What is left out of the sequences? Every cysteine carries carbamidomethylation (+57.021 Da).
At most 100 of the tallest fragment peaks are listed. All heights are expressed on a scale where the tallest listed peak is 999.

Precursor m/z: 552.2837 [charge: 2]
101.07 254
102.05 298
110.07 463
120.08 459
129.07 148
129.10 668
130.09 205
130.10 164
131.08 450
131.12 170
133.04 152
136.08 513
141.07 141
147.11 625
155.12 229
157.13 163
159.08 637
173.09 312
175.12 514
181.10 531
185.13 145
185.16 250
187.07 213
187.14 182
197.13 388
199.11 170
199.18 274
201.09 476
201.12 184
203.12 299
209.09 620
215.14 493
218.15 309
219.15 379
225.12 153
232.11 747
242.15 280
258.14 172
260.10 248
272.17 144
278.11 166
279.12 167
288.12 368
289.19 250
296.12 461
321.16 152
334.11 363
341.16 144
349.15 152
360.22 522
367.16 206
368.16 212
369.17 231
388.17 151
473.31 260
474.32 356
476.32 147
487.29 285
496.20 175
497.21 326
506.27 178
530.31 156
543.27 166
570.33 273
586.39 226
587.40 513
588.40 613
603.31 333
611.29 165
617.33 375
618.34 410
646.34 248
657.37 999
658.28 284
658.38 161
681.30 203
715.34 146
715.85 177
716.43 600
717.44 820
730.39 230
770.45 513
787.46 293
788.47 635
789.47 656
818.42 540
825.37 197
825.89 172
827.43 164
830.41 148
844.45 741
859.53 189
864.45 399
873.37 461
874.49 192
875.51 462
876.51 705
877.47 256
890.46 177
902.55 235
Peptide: DAM(+15.99)ISALNPR 0.90
Molecular formula: C45H78N14O16S
Monoisotopic mass: 1102.5441 Da
Error: +7.9 ppm
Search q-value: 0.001
Neutral mass: 1102.553 Da
Peak identities:
175.12 y1
272.17 y2
570.33 y5
657.37 y6
770.45 y7
187.07 b2
334.11 b3
159.08 a2
543.27 p-H2O(2+)

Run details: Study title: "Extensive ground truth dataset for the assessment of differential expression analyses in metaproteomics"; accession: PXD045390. For digestion, trypsin was used. Fragmentation: HCD; instrument: Orbitrap Exploris 480.